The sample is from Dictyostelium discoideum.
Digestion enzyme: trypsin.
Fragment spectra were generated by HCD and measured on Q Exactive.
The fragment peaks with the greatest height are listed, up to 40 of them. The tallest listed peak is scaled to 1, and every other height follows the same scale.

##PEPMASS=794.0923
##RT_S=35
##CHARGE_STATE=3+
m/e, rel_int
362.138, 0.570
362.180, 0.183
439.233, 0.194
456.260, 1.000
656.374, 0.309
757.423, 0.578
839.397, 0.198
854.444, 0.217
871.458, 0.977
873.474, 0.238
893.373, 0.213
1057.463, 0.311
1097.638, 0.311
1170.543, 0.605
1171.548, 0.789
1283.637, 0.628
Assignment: IGSESLHDW[Dioxidation]IILLNTSIPSPR
Match probability: 0.40
Could also be: something unlisted - 0.60
Observed mass: 2379.255 Da
Ion assignments:
456.260: y4+
656.374: y6+
757.423: y7+
871.458: y8+
1097.638: y10+
839.397: b8+
1057.463: b9+
1170.543: b10+
1283.637: b11+
439.233: y4-NH3+
854.444: y8-NH3+
1171.548: b10+ isotope